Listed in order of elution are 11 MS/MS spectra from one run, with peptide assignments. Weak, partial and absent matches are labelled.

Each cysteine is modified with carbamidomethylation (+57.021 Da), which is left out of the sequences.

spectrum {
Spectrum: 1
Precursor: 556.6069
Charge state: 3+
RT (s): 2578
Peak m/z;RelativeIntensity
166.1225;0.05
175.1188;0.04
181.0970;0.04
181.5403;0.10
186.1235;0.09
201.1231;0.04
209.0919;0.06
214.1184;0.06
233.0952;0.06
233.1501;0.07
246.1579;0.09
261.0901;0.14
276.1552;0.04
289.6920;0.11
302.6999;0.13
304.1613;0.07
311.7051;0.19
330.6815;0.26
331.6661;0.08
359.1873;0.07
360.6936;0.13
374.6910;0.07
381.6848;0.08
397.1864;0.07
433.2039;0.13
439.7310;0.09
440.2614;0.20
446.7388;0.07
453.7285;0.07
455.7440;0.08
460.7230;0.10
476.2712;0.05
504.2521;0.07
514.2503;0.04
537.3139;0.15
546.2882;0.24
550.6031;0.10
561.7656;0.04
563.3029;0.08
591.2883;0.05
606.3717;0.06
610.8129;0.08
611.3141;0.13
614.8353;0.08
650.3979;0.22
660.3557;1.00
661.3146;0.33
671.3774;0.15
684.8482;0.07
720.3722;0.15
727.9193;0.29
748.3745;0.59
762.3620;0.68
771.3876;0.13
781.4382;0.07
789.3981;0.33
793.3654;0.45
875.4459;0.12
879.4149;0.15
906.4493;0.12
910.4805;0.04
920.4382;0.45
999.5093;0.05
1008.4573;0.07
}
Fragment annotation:
ion	m/z
b_3^2+	186.1235
internal SI	201.1231
internal ME-CO	233.0952
internal ME	261.0901
y_2	276.1552
y_6^2+	330.6815
b_6^2+	374.6910
b_4-H3PO4	440.2614
b_8-H3PO4^2+	455.7440
y_8^2+	460.7230
y_4	476.2712
internal PSSIE	514.2503
b_5-H3PO4	537.3139
prec-H2O^3+	550.6031
y_5	563.3029
b_6-H3PO4	650.3979
y_6	660.3557
b_6	748.3745
y_7-H2O	771.3876
b_7-H3PO4	781.4382
y_7	789.3981
b_7	879.4149
b_8-H3PO4	910.4805
y_8	920.4382
b_8	1008.4573
Peptide: RITS[+79.9663]PLMEPSSIEK
ID confidence: 0.95
Close rivals: nothing close

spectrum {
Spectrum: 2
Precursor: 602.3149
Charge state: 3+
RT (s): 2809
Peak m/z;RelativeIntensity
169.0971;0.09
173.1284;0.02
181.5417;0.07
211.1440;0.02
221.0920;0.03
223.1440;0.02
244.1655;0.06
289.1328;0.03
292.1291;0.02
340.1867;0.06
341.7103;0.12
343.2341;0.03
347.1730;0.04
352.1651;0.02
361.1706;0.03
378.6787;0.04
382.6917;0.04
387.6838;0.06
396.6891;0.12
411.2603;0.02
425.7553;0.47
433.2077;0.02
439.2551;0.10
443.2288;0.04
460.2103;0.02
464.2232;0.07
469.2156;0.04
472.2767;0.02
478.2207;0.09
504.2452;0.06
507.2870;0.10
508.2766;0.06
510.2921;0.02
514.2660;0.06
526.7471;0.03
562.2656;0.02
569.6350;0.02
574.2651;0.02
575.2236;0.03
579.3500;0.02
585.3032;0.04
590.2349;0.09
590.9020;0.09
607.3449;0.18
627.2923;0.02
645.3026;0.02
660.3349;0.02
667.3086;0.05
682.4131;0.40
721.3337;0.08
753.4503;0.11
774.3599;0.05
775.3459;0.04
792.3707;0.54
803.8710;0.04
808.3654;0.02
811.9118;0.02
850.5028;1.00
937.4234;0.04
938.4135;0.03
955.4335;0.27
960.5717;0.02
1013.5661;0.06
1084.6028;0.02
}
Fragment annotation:
ion	m/z
internal PA	169.0971
internal PL	211.1440
y_2	244.1655
b_2	289.1328
internal PLE	340.1867
y_6^2+	341.7103
y_3	343.2341
b_6-H2O^2+	352.1651
b_6^2+	361.1706
b_7-H2O^2+	387.6838
b_7^2+	396.6891
y_8^2+	425.7553
internal PSTF	433.2077
internal PLEV	439.2551
b_8-H2O^2+	469.2156
y_4	472.2767
b_8^2+	478.2207
internal PSTFA	504.2452
y_9^2+	507.2870
internal PAPLE	508.2766
b_9^2+	526.7471
b_10^2+	562.2656
b_5	574.2651
internal PAPLEV	607.3449
internal PSTFAY	667.3086
y_6	682.4131
b_6	721.3337
y_7	753.4503
b_7-H2O	774.3599
b_7-NH3	775.3459
b_7	792.3707
y_8	850.5028
b_8-H2O	937.4234
b_8-NH3	938.4135
b_8	955.4335
y_9	1013.5661
y_10	1084.6028
Peptide: CKPSTFAYPAPLEVPK
ID confidence: 0.99
Close rivals: nothing close

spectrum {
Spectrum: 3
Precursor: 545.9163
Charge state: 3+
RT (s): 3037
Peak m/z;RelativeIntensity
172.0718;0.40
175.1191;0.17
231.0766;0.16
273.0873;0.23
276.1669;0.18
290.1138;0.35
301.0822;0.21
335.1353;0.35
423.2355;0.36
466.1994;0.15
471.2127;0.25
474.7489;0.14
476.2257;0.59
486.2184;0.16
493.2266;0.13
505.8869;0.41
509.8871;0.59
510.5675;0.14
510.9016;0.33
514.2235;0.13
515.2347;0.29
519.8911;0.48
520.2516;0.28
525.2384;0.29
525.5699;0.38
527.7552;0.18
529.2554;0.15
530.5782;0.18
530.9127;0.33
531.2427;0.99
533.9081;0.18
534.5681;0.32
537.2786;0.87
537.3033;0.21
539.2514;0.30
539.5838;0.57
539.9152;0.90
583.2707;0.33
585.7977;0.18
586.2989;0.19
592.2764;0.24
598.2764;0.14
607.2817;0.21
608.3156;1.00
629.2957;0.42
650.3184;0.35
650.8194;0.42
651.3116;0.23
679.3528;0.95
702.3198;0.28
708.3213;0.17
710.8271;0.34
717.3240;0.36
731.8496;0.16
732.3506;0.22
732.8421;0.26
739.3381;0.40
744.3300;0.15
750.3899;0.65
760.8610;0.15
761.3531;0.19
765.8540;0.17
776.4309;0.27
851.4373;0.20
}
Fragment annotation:
ion	m/z
b_2	172.0718
y_1	175.1191
y_2	276.1669
b_3	335.1353
y_3	423.2355
y_9^2+	474.7489
y_4-NH3	520.2516
y_4	537.2786
prec-H2O^3+	539.9152
y_5	608.3156
y_12^2+	651.3116
y_6	679.3528
y_13^2+	732.8421
y_7	750.3899
y_14^2+	761.3531
y_8	851.4373
Peptide: NGYELSPTAAANFTR with an aluminium ion in place of three protons (+23.958 Da) (unlocalised)
ID confidence: 0.90
Close rivals: nothing close

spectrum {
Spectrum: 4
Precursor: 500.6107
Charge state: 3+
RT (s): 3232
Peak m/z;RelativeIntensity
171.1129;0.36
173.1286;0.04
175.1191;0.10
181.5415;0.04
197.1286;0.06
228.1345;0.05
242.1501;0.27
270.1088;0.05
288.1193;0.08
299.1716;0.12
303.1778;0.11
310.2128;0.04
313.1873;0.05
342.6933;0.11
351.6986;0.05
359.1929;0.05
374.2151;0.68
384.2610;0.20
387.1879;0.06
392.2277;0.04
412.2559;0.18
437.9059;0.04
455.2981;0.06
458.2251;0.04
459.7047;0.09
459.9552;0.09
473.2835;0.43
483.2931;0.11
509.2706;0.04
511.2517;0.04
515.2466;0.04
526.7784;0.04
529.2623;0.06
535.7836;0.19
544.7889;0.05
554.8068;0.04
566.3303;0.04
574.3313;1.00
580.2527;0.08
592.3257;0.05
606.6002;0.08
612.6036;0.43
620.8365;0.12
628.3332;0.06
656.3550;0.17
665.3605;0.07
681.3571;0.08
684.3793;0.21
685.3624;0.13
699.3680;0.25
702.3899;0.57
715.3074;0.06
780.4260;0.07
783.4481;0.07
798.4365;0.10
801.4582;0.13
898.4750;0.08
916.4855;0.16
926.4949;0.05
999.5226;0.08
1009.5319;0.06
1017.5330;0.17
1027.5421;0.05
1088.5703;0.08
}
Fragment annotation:
ion	m/z
b_2	171.1129
y_1	175.1191
internal VQ	228.1345
b_3	242.1501
internal ATD-H2O	270.1088
internal ATD	288.1193
b_4	299.1716
y_2	303.1778
internal AGLA	313.1873
y_6-H2O^2+	342.6933
y_6^2+	351.6986
y_3	374.2151
a_5	384.2610
internal ATDV	387.1879
y_7-H2O^2+	392.2277
b_5	412.2559
a_6	455.2981
y_4	473.2835
b_6	483.2931
y_9^2+	509.2706
y_10-H2O^2+	535.7836
y_10^2+	544.7889
b_7-H2O	566.3303
y_5	574.3313
y_11-H2O^2+	592.3257
y_12-H2O^2+	620.8365
y_13-H2O^2+	656.3550
y_13^2+	665.3605
b_8-H2O	681.3571
y_6-H2O	684.3793
y_6-NH3	685.3624
b_8	699.3680
y_6	702.3899
b_9-H2O	780.4260
y_7-H2O	783.4481
b_9	798.4365
y_7	801.4582
y_8-H2O	898.4750
y_8	916.4855
b_10	926.4949
y_9-H2O	999.5226
b_11-H2O	1009.5319
y_9	1017.5330
b_11	1027.5421
y_10	1088.5703
Peptide: GLAGLATDVQTVAQR
ID confidence: 0.99
Close rivals: nothing close

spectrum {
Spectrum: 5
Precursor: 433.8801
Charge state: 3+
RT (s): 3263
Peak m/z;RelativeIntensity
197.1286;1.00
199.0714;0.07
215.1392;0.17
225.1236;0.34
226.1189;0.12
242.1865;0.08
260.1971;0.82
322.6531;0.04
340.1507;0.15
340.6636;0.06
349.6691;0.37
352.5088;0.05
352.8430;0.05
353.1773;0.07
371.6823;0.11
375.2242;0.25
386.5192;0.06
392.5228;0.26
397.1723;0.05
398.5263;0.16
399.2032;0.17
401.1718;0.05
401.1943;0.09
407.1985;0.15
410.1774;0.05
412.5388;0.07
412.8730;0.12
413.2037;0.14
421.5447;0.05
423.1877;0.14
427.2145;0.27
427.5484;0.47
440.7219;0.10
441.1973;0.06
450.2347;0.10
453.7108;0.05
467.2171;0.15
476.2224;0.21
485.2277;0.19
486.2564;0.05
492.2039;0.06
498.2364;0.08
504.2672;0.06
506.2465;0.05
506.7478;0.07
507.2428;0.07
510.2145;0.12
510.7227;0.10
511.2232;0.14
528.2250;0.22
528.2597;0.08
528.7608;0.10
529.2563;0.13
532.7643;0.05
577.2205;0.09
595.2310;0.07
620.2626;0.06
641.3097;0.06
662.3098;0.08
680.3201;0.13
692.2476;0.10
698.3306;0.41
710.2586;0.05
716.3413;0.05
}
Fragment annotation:
ion	m/z
a_2	215.1392
b_2-H2O	225.1236
y_2-H2O	242.1865
y_2	260.1971
b_3-H2O	340.1507
y_6^2+	371.6823
y_3	375.2242
b_4-H2O	441.1973
y_4-H2O	510.2145
y_4	528.2250
y_9^2+	529.2563
y_5	641.3097
Peptide: ELDTVTLEDIK plus an aluminium ion in place of three protons (+23.958 Da), site not determined
ID confidence: 0.90
Close rivals: nothing close

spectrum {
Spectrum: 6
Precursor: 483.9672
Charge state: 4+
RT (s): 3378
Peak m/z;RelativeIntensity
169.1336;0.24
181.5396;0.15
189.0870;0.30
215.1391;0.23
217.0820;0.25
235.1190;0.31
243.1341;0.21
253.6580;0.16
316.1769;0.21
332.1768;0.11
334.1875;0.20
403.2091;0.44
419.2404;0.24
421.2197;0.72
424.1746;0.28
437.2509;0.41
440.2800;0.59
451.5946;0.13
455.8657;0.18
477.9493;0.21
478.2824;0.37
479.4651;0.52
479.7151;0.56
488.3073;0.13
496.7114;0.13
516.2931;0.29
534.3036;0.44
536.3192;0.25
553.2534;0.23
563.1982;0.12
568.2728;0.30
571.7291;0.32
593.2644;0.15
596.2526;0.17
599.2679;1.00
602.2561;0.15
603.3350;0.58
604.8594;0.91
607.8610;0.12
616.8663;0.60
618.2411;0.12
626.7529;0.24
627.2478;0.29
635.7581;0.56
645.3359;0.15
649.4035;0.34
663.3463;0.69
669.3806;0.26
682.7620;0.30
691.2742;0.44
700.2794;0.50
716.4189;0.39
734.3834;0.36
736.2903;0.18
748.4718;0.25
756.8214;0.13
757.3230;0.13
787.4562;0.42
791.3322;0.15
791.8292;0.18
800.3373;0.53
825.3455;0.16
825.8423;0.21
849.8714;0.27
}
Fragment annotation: nothing assigned
Peptide: no confident match

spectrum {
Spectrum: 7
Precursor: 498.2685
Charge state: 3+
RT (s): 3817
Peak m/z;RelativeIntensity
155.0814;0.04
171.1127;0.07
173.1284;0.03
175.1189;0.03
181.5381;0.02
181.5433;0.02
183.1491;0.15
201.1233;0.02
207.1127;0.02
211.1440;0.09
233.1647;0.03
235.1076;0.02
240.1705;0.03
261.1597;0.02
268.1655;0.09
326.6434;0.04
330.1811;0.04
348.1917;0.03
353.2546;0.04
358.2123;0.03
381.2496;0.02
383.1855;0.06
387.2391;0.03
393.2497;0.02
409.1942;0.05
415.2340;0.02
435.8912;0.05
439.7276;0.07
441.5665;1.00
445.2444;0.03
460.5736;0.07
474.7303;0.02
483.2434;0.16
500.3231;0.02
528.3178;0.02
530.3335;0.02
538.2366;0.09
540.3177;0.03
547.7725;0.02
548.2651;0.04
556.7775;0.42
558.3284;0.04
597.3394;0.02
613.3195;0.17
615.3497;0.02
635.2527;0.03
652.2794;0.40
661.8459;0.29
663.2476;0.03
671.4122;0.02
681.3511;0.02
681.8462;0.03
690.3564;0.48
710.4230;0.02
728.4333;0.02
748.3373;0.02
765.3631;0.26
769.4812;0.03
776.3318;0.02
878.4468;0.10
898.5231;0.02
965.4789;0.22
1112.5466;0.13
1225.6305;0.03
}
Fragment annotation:
ion	m/z
internal GP	155.0814
b_2	171.1127
internal SL-CO	173.1284
y_1	175.1189
internal PL-CO	183.1491
internal SL	201.1233
internal FS-CO	207.1127
internal PL	211.1440
internal LF-CO	233.1647
internal FS	235.1076
a_3	240.1705
internal LF	261.1597
b_3	268.1655
y_5^2+	326.6434
internal LFS-H2O	330.1811
internal LFS	348.1917
a_4	353.2546
internal PLF	358.2123
b_4	381.2496
y_6^2+	383.1855
y_3	409.1942
internal GPLF	415.2340
y_7^2+	439.7276
y_11^3+	441.5665
internal PLFS	445.2444
y_12^3+	460.5736
y_8-NH3^2+	474.7303
y_8^2+	483.2434
a_5	500.3231
b_5	528.3178
y_4	538.2366
y_9-H2O^2+	547.7725
y_9-NH3^2+	548.2651
y_9^2+	556.7775
internal PLFSL	558.3284
b_6-H2O	597.3394
y_10^2+	613.3195
b_6	615.3497
y_5-NH3	635.2527
y_5	652.2794
y_11^2+	661.8459
internal PLFSLL	671.4122
y_12-H2O^2+	681.3511
y_12-NH3^2+	681.8462
y_12^2+	690.3564
b_7-H2O	710.4230
b_7	728.4333
y_6-NH3	748.3373
y_6	765.3631
y_7	878.4468
y_8	965.4789
y_9	1112.5466
y_10	1225.6305
Peptide: LGPLFSLLNEN[-17.0265]HR
ID confidence: 0.70
Close rivals: nothing close

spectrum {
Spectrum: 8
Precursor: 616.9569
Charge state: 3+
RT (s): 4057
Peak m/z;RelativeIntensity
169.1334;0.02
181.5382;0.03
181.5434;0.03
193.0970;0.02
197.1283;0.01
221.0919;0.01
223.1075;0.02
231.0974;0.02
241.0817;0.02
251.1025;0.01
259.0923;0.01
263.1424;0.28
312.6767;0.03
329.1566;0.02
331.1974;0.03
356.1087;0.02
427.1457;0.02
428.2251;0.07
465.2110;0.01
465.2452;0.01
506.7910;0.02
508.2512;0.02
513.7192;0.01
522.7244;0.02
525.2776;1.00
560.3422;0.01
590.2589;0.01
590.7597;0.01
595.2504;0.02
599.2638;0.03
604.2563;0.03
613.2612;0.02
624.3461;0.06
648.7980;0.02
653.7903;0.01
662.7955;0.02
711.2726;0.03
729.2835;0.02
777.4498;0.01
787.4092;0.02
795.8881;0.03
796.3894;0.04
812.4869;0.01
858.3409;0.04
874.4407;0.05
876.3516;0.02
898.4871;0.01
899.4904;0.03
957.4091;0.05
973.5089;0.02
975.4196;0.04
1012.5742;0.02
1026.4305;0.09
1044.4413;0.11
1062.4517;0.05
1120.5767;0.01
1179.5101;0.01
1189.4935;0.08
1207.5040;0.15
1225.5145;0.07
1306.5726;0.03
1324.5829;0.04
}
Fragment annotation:
ion	m/z
internal VP-CO	169.1334
internal VP	197.1283
internal SY-CO	223.1075
a_2	231.0974
b_2-H2O	241.0817
internal SY	251.1025
b_2	259.0923
y_5^2+	263.1424
y_6^2+	312.6767
y_3	329.1566
b_3-H2O	356.1087
b_4-H2O	427.1457
y_4	428.2251
y_5-NH3	508.2512
b_9-H2O^2+	522.7244
y_5	525.2776
b_10-H2O^2+	604.2563
b_10^2+	613.2612
y_6	624.3461
b_11-H2O^2+	653.7903
b_11^2+	662.7955
b_6-H2O	711.2726
b_6	729.2835
y_7	787.4092
y_14^2+	795.8881
y_14^2+ 13C	796.3894
b_7-H2O	858.3409
y_8	874.4407
b_7	876.3516
b_8-H2O	957.4091
y_9	973.5089
b_8	975.4196
b_9-H2O	1044.4413
b_9	1062.4517
y_10	1120.5767
b_10-H2O	1207.5040
b_10	1225.5145
b_11-H2O	1306.5726
b_11	1324.5829
Peptide: EEDAFHFVSYVPVN[-17.0265]GR
ID confidence: 0.70
Close rivals: nothing close

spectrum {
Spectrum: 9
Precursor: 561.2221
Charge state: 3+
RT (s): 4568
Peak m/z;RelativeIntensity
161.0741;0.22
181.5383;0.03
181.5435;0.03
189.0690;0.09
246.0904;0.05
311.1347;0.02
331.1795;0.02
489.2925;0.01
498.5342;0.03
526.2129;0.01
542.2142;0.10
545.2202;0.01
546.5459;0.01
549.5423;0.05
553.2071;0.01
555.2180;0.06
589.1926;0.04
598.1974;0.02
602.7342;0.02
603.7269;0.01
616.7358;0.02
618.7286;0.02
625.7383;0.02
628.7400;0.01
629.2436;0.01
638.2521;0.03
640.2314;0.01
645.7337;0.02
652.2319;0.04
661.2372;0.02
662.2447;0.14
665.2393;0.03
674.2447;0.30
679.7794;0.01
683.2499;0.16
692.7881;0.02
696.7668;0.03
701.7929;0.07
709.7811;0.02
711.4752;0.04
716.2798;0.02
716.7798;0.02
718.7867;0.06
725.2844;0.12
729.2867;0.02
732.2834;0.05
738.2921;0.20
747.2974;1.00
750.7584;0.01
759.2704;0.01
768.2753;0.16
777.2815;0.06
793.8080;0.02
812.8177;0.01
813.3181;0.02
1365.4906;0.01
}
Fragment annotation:
ion	m/z
a_2	161.0741
b_2	189.0690
b_3	246.0904
y_13^3+	498.5342
y_14^3+	542.2142
y_9^2+	553.2071
prec-H2O^3+	555.2180
y_10^2+	618.7286
y_11^2+	662.2447
y_12-H2O^2+	709.7811
y_12^2+	718.7867
y_13-H2O^2+	738.2921
y_13^2+	747.2974
y_14^2+	812.8177
y_14^2+ 13C	813.3181
Peptide: GMGLSMGTMICGWDK with a calcium ion in place of two protons (+37.947 Da) (unlocalised)
ID confidence: 0.40
Close rivals: nothing close

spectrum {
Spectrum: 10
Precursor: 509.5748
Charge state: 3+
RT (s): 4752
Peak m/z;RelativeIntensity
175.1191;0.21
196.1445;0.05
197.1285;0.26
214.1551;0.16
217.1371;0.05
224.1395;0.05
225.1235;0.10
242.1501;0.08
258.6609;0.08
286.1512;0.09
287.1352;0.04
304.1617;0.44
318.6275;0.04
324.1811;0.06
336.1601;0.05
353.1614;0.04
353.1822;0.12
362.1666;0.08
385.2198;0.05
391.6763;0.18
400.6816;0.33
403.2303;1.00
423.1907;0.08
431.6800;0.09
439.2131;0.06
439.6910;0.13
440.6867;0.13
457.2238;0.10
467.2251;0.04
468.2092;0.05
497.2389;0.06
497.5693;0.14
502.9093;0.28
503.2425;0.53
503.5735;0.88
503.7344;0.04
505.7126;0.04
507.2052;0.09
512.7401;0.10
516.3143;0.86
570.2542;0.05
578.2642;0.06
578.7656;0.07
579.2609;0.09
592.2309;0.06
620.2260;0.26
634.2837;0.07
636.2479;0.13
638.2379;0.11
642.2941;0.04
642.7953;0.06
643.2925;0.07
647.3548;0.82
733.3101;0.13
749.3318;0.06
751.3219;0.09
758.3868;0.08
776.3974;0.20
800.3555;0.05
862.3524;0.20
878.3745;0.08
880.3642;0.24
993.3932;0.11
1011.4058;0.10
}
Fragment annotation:
ion	m/z
y_1	175.1191
a_2	214.1551
b_2-H2O	224.1395
b_2-NH3	225.1235
b_2	242.1501
y_4^2+	258.6609
y_2-H2O	286.1512
y_2-NH3	287.1352
y_2	304.1617
y_5^2+	324.1811
b_3-NH3	353.1822
y_3-H2O	385.2198
y_3	403.2303
b_4-H2O	467.2251
b_4-NH3	468.2092
prec-H2O^3+	503.5735
y_8-H2O^2+	512.7401
y_4	516.3143
y_9-H2O^2+	570.2542
y_9^2+	579.2609
b_5-H2O	620.2260
y_10-H2O^2+	634.2837
b_5	638.2379
y_10^2+	643.2925
y_5	647.3548
b_6-H2O	733.3101
b_6	751.3219
y_6-H2O	758.3868
y_6	776.3974
b_7-H2O	862.3524
b_7	880.3642
b_8-H2O	993.3932
b_8	1011.4058
Peptide: QLQDELEMLVER plus an aluminium ion in place of three protons (+23.958 Da), site not determined
ID confidence: 0.90
Close rivals: nothing close

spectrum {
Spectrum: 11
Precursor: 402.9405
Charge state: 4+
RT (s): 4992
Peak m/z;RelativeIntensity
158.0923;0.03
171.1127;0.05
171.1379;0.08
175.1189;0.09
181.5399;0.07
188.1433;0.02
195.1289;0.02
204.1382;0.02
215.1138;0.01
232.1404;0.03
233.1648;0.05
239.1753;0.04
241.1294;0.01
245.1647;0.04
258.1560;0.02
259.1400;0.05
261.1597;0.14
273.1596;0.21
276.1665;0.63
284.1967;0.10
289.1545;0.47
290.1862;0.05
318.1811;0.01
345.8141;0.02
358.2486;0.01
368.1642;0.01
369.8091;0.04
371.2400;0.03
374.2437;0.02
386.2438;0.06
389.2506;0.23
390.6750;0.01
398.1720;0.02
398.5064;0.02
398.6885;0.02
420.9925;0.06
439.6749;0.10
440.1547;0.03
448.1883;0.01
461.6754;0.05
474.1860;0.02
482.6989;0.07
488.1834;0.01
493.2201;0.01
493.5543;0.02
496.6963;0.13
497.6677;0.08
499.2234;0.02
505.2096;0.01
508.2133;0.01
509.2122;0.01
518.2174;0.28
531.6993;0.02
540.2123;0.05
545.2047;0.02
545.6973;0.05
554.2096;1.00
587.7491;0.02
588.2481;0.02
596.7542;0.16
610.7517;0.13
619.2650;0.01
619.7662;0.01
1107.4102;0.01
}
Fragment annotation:
ion	m/z
y_1-NH3	158.0923
b_2	171.1127
y_1	175.1189
y_3^2+	195.1289
y_2-H2O	258.1560
y_2-NH3	259.1400
y_2	276.1665
b_3	284.1967
internal GLF	318.1811
y_3-H2O	371.2400
y_3	389.2506
y_8^2+	508.2133
b_9	1107.4102
Peptide: IGLFYMDNDLITR with a calcium ion in place of two protons (+37.947 Da); the site is not settled
ID confidence: 0.90
Close rivals: nothing close

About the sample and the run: Source organism: Homo sapiens. The sample: treatment: in situ SDA crosslinking with UV; fraction: SEC fraction 9. Enzyme used for proteolysis: trypsin. Note that the instrument was Orbitrap Eclipse.